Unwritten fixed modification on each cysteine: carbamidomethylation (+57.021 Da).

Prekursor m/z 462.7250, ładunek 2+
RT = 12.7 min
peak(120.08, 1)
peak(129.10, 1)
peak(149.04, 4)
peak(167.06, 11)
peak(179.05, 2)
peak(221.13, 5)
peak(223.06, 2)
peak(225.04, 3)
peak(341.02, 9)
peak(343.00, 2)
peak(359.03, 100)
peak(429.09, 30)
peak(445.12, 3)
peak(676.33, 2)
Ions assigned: 676.33 = y6 | 129.10 = y1-H2O | 221.13 = a2 | 120.08 = imm(F)
Putative peptide: TFNAQDTK
Confidence: uncertain
Could also be: n/a
Measured neutral mass: 923.435 Da

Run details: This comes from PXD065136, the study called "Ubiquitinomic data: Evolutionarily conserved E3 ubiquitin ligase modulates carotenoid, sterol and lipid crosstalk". The material is from Phaffia rhodozyma. Recorded for this sample: strain: CBS 6938; material: cells; time: 12 h culture; extract: K-ε-GG ubiquitin remnant peptide enrichment. The peptides come from proteins digested with trypsin. Acquisition: HCD on Q Exactive HF-X.